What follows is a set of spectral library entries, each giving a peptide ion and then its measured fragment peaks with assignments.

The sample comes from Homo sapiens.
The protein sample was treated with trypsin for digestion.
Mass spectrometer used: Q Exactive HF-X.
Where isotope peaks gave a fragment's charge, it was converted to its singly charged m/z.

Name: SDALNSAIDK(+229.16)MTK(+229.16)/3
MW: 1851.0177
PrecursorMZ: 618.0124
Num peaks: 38
110.071 4
120.081 2
175.119 3
203.066 4 b2
213.709 2
230.170 7 tag ion
248.180 4
274.103 6 b3
358.229 3
376.276 5 y1
457.299 2
477.323 1 y2
556.366 2
608.863 1
609.361 2
628.407 1
677.368 2
685.427 1
691.777 1
710.379 1
778.446 1
803.503 1
877.515 2
913.558 1
928.484 2
965.622 5 y4
1078.617 12
1080.648 4 y5
1187.707 1
1193.734 7 y6
1234.010 3
1234.738 100
1264.771 5 y7
1351.803 8 y8
1448.825 3 y9-NH3
1465.845 12 y9
1578.931 2 y10
1619.818 1
Confidence in the match: very high

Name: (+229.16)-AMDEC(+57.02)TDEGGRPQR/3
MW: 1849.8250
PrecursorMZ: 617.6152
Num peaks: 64
102.055 8 immonium E
104.053 2 immonium M
110.071 3
112.087 6 immonium R-NH3
115.087 3
120.081 4
133.043 12 immonium C(cam)
158.093 3 y1-NH3
175.119 25 y1
213.111 4
217.082 4 int. TD
226.119 3 int. PQ
230.170 14 tag ion
245.077 4 int. DE
247.075 2 int. MD
272.172 6
273.213 4 a1
301.208 9 b1
383.205 7 y3-NH3
400.231 21 y3
432.248 9 b2
514.274 2
547.275 34 b3
596.327 3 y5-NH3
609.358 2
610.342 3
643.315 3
648.323 4 a4
653.348 17 y6-NH3
670.375 30 y6
676.318 23 b4
739.383 3
745.339 7
764.379 3
781.408 6 y7-H2O
782.391 8 y7-NH3
799.417 56 y7
808.353 4 a5
828.374 2
836.347 7 b5
854.411 2
897.417 8 y8-NH3
914.445 3 y8
980.441 2
998.464 5 y9-NH3
1015.491 2 y9
1052.423 17 b7
1158.495 2 y10-NH3
1175.522 9 y10
1234.748 3
1287.556 4
1304.565 17 y11
1420.596 2
1452.610 3
1551.636 5
1622.674 5
1649.727 4
1676.710 4 b13
1678.692 6
1695.715 39
1760.825 2
1806.814 4
1833.820 5
1851.835 100
Confidence in the match: very high

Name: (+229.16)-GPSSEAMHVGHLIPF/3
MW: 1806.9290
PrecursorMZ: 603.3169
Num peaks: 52
104.053 4 immonium M
110.071 54 immonium H
120.081 4 immonium F
136.076 2
166.086 2 y1
167.093 7 int. GH-CO
175.119 2
195.088 7 int. GH
217.133 2
223.155 3 int. HL-CO
230.170 7 tag ion
237.135 2 int. HV
248.181 1
251.151 2 int. HL
263.139 100 y2
266.161 3
276.146 1
280.177 2
287.192 2 b1
294.156 6 int. HVG
308.172 6 int. GHL
322.151 2
346.224 2
376.276 3
403.220 2
407.240 2 int. VGHL
471.276 1 b3
473.330 1
558.309 2 b4
659.357 2 a5
687.351 10 b5
695.370 1
730.394 2 a6
758.389 23 b6
861.434 5 a7
889.429 46 b7
998.492 18 a8
1026.488 69 b8
1097.562 5 a9
1125.556 27 b9
1164.568 2 b10-H2O
1182.578 50 b10
1205.763 7
1274.640 5
1291.641 66 a11
1301.626 1 b11-H2O
1319.636 28 b11
1386.714 2
1405.727 7
1414.712 1 b12-H2O
1433.722 5
2254.290 2
Confidence in the match: very high

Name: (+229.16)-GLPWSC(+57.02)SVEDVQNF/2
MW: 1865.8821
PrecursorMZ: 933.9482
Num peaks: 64
101.071 17 immonium Q
102.055 11 immonium E
110.071 12
120.081 41 immonium F
133.043 9 immonium C(cam)
136.076 30
159.092 13 immonium W
159.113 7 int. SV-CO
166.086 19 y1
175.119 8
181.061 7
182.081 7
187.108 21 int. SV
198.088 8
200.071 7
201.123 7 int. VE-CO
221.092 8
225.098 8
226.082 18
228.134 9 int. VQ
229.118 7 int. VE
230.170 100 tag ion
243.109 10 int. QN
244.093 15
245.077 10 int. ED
246.076 10
248.181 7
263.103 14 y2-NH3
280.129 9 y2
287.192 16 b1
298.140 7
303.101 12
328.129 14
343.161 8 int. DVQ
344.145 7 int. VED
372.281 28 a2
376.276 29
390.178 19 y3-H2O
400.276 73 b2
444.266 9
454.745 9
455.247 10
489.360 7
497.330 10 b3
655.413 24 a4
679.427 7
683.408 60 b4
714.401 16
764.479 15
770.440 41 b5
821.451 8
849.531 25
874.453 8
902.478 8 a6
916.577 14
924.538 9
930.471 7 b6
931.476 9
999.493 21 b7-H2O
1002.495 13
1017.504 33 b7
1088.577 7 a8
1116.573 17 b8
1360.640 53 b10
Confidence in the match: very high

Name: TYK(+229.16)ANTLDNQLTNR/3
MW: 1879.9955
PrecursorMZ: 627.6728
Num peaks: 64
101.071 10 immonium Q
110.071 11
120.081 25
136.076 37 immonium Y
158.092 8 y1-NH3
171.077 6
175.119 39 y1
186.088 8 int. AN
187.144 13
192.102 7
198.088 8 int. NT-H2O
213.219 29
216.098 11 int. NT
230.170 100 tag ion
237.123 82 a2
243.109 8 int. NQ
265.118 8 b2
269.124 7 int. ANT-H2O
272.136 9 y2-NH3
287.135 6 int. ANT
289.162 15 y2
313.243 9
330.270 21
358.136 7 int. DNQ
373.183 9 y3-NH3
376.277 8
386.260 12
390.209 33 y3
415.251 11
416.254 19
419.716 7
429.303 9 int. K(+229.16)A
457.297 6
486.324 7
487.328 19
504.297 12
514.316 12
515.323 47
521.329 23 int. YK(+229.16)
543.346 15 int. K(+229.16)AN
549.325 7
557.325 8
592.364 9 int. YK(+229.16)A
594.381 6 a3
600.413 11
614.328 6 y5-NH3
622.377 66 b3
631.353 17 y5
693.415 16 b4
706.412 6 int. YK(+229.16)AN
724.327 9
728.369 10 y6-NH3
745.395 73 y6
807.458 20 b5
843.397 15 y7-NH3
860.422 86 y7
973.506 33 y8
1004.578 28
1074.553 25 y9
1188.598 8 y10
1190.710 12
1254.665 49
1599.868 7 y12-NH3
1616.895 11 y12
Confidence in the match: very high